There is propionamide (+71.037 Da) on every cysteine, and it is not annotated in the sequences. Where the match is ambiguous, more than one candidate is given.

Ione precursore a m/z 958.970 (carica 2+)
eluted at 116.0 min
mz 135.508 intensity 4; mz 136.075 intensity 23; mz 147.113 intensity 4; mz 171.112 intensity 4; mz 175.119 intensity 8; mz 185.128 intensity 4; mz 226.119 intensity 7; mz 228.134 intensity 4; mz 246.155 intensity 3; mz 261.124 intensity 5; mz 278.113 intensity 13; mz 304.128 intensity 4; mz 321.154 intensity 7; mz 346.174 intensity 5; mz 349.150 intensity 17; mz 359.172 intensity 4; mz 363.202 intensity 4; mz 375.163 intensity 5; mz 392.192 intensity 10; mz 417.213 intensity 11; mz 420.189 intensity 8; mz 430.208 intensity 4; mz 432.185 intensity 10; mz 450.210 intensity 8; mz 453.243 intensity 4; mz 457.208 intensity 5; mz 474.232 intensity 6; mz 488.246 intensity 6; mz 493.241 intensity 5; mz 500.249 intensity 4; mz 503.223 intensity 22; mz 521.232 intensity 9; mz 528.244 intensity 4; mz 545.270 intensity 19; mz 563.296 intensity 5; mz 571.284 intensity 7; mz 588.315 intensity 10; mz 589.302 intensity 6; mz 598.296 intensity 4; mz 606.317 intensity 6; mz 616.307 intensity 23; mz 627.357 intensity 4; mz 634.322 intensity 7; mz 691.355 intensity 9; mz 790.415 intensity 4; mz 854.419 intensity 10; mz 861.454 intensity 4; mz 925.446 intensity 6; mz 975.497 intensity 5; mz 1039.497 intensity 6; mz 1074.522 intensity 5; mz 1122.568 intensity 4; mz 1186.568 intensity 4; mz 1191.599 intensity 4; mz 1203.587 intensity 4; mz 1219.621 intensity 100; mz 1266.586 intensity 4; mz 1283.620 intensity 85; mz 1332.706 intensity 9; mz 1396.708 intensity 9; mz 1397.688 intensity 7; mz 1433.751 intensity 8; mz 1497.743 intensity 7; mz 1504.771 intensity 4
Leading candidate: GGYAATLPFNAYGALGM[Oxidation]AR
Confidence: secure
Competing matches: n/a
Modifications: oxidation on M17
Formula: C86H129N23O25S
Calculated mass: 1915.9251 Da
Explained intensity: 74%
Bond coverage: 15 of 18
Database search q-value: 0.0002
Neutral mass: 1915.925 Da
Interpreted peaks:
Imm-Y: 136.075
LG internal: 171.112
y1: 175.119
AL internal: 185.128
y2: 246.155
b3: 278.113
a4: 321.154
b4: 349.150
PFN internal: 359.172
a5: 392.192
b5: 420.189
PFNA internal: 430.208
y4: 450.210
a6: 493.241
b6-H2O: 503.223
b6: 521.232
y5: 563.296
b7-H2O: 616.307
y7-CH4SO: 627.357
b7: 634.322
y7: 691.355
y8-CH4SO: 790.415
y8: 854.419
y9-CH4SO: 861.454
y9: 925.446
y10-CH4SO: 975.497
y10: 1039.497
y11-CH4SO: 1122.568
y11: 1186.568
y12-CH4SO: 1219.621
b13-NH3: 1266.586
b13: 1283.620
y13-CH4SO: 1332.706
y13: 1396.708
y14-CH4SO: 1433.751
y14: 1497.743

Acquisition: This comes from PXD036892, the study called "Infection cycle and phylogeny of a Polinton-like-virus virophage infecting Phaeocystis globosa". Viral lysates: SDS lysis, SDS-PAGE and in-gel trypsin digestion, 60 min gradient. Cells: SDS lysis, bead beating and sonication, S-Trap in-solution trypsin digestion, 120 min gradient. Nano-LC-MS/MS on Q Exactive Plus or HF, positive mode, data-dependent HCD. Proteins were proteolysed with trypsin. Fragmentation method: HCD.